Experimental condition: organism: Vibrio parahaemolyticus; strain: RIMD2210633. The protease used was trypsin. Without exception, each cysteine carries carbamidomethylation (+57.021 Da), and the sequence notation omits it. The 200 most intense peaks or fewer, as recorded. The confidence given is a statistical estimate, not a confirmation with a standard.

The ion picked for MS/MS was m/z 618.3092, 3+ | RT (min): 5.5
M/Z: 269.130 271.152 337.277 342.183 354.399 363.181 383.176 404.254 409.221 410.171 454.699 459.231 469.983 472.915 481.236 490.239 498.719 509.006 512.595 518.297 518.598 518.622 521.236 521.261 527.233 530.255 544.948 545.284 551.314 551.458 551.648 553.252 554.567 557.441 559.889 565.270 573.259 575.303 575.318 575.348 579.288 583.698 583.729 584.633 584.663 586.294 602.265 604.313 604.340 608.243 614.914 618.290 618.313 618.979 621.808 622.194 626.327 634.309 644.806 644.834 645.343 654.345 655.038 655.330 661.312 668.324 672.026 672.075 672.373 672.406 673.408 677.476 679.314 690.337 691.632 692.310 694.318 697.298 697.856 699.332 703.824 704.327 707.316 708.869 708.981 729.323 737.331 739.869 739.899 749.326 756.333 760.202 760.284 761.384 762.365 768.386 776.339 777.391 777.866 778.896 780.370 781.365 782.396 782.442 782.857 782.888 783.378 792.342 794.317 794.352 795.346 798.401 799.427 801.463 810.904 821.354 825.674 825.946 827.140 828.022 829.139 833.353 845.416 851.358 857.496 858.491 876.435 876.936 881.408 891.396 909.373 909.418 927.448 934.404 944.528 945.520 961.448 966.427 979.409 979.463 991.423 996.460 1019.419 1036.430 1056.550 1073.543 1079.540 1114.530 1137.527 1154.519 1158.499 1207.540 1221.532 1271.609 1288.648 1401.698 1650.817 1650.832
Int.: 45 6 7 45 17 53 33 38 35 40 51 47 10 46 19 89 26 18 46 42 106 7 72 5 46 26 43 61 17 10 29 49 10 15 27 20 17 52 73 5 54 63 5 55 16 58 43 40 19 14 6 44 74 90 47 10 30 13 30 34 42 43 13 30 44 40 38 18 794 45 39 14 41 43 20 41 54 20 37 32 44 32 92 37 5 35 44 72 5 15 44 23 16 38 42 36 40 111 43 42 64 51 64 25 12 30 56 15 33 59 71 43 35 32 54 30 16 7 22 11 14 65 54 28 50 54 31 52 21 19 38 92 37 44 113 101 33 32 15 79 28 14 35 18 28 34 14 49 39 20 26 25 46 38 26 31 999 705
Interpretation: TTPHQSQESGKPGNTGVK (confidence 0.99)
Calculated mass: 1851.9075 Da
Error: -0.9 ppm
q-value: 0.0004
Residues whose order the peaks leave open: S6-Q7, T15-K18
Fragment matches:
- 363.18: internal PHQ
- 404.25: y(4)
- 498.72: b(9)²⁺
- 518.30: y(5)
- 518.60: y(15)³⁺
- 527.23: b(10)²⁺
- 565.27: b(5)
- 575.32: y(6)
- 584.63: y(17)³⁺
- 618.31: p³⁺
- 634.31: b(6)-H2O
- 644.83: y(13)²⁺
- 655.33: y(7)-NH3
- 668.32: b(13)²⁺
- 672.37: y(7)
- 707.32: internal PHQSQE
- 708.87: y(14)²⁺
- 762.37: b(7)-H2O
- 768.39: y(15)-H2O²⁺
- 777.39: y(15)²⁺
- 780.37: b(7)
- 845.42: b(17)-NH3²⁺
- 857.50: y(9)
- 876.44: y(17)²⁺
- 876.94: y(17)²⁺ iso1
- 891.40: b(8)-H2O
- 909.42: b(8)
- 944.53: y(10)
- 979.41: b(9)-NH3
- 996.46: b(9)
- 1036.43: b(10)-NH3
- 1056.55: y(11)-NH3
- 1073.54: y(11)
- 1271.61: y(13)-NH3
- 1288.65: y(13)
- 1650.82: y(16)